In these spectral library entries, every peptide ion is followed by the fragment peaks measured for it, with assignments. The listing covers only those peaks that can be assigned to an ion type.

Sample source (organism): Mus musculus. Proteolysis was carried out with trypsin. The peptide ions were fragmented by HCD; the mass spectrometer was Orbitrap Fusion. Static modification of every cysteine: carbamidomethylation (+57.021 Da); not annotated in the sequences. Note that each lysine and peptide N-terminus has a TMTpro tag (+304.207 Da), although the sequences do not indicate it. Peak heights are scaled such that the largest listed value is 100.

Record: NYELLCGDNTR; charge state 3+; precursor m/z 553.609
[102.055, 21] "imm E"
[136.076, 34] "imm Y"
[175.119, 27] "y1"
[276.167, 10] "y2"
[305.215, 26] "whole tag"
[352.644, 8] "y6-H2O^2"
[390.210, 32] "y3"
[419.258, 36] "b1"
[562.259, 46] "y5"
[582.321, 38] "b2"
[683.370, 12] "a3"
[711.365, 100] "b3"
[722.289, 85] "y6"
[824.448, 45] "b4"
[835.374, 42] "y7"
[937.533, 9] "b5"
[948.458, 16] "y8"
Conf.: high, 99%

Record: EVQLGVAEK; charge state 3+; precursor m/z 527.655
[101.071, 7] "imm Q"
[102.055, 4] "imm E"
[157.097, 6] "internal GV"
[173.092, 9] "internal AE-CO"
[201.087, 4] "internal AE"
[228.135, 4] "internal VQ"
[281.680, 7] "y2-H2O^2"
[305.215, 13] "whole tag"
[406.263, 4] "a1"
[434.258, 33] "b1"
[451.321, 70] "y1"
[533.327, 46] "b2"
[562.354, 11] "y2-H2O"
[580.364, 46] "y2"
[633.390, 7] "a3"
[651.401, 52] "y3"
[661.385, 100] "b3"
[750.473, 8] "y4"
[774.470, 18] "b4"
[807.492, 11] "y5"
[831.491, 67] "b5"
Conf.: high, 99%

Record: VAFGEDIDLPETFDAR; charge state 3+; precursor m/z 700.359
[102.055, 7] "imm E"
[120.081, 16] "imm F"
[175.119, 11] "y1"
[187.072, 10] "internal GE"
[199.108, 7] "internal PE-CO"
[201.124, 15] "internal DI-CO"
[227.067, 5] "internal ED-H2O"
[227.103, 10] "internal PE"
[229.119, 10] "internal DI"
[245.078, 7] "internal ED"
[246.157, 45] "y2"
[302.099, 11] "internal GED"
[305.216, 9] "whole tag"
[328.151, 5] "internal PET"
[344.147, 5] "internal DID"
[376.290, 6] "a1"
[404.284, 28] "b1"
[418.203, 13] "y7^2"
[449.168, 8] "internal FGED"
[475.322, 39] "b2"
[594.397, 5] "a3"
[609.301, 23] "y5"
[622.391, 27] "b3"
[679.412, 21] "b4"
[738.344, 11] "y6"
[808.455, 16] "b5"
[817.382, 4] "y7-H2O"
[818.370, 4] "y7-NH3"
[835.396, 100] "y7"
[923.482, 66] "b6"
[948.480, 17] "y8"
[1063.507, 26] "y9"
[1151.593, 33] "b8"
Conf.: high, 99%